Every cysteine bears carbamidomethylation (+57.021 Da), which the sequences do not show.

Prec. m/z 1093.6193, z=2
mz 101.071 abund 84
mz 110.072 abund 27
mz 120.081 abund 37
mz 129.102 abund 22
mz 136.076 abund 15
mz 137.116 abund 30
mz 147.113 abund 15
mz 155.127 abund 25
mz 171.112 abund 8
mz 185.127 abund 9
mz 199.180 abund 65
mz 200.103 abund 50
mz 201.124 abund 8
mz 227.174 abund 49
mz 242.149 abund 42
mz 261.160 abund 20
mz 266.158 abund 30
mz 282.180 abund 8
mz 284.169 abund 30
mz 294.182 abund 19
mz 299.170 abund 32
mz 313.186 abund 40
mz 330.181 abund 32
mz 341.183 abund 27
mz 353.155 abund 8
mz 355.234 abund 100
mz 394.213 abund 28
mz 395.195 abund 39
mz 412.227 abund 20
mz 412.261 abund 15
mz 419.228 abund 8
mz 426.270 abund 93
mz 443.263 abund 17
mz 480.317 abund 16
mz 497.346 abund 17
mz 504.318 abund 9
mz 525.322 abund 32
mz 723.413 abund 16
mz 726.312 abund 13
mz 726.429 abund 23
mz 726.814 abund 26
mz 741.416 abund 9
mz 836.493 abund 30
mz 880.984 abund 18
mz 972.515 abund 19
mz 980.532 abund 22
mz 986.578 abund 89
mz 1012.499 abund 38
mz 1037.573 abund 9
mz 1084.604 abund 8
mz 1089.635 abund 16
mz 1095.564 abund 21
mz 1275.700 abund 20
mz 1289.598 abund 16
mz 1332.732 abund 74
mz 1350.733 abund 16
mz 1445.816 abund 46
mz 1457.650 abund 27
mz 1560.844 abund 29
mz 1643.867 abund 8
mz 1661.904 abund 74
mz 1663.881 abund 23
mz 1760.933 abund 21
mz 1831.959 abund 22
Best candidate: LLQAVTDLGWSR[+10.0083]PTLIQEK[+8.0142] (0.99)
Monoisotopic mass: 2185.2226 Da; Precursor mass error: +0.7 ppm; Intensity explained: 60%; Protein match: Probable ATP-dependent RNA helicase DDX56 (DDX56, Q9NY93); Location: 18-36; Organism: Homo sapiens; Order not fixed by the main ion series: V5-T6, S11-R12, P13-L15
Peak annotations: 101.071 Imm-Q, 137.116 y1-H2O, 155.127 y1, 171.112 internal AV, 199.180 a2, 200.103 internal QA, 201.124 internal VT, 227.174 b2, 242.149 internal LQ, 266.158 y2-H2O, 284.169 y2, 299.170 internal QAV, 313.186 internal LQA, 355.234 b3, 394.213 y3-H2O, 412.227 y3, 426.270 b4, 723.413 y12 2+, 741.416 b7, 836.493 y7, 880.984 y15 2+, 980.532 y17 2+, 1084.604 precursor-H2O 2+, 1089.635 y9, 1275.700 y10, 1332.732 y11, 1350.733 b12, 1445.816 y12, 1560.844 y13, 1643.867 y14-H2O, 1661.904 b15

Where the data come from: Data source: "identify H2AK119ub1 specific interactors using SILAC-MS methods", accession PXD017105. The sample material stems from Homo sapiens. Experimental condition: strain: HEK293T; material: nuclear extract pull-down; extract: mononucleosome pull-down, in-gel digest; bait: H2AK119ub1 mononucleosome and unmodified H2A mononucleosome mixed. The protease here was trypsin. Note that the data were acquired on Q Exactive with HCD fragmentation.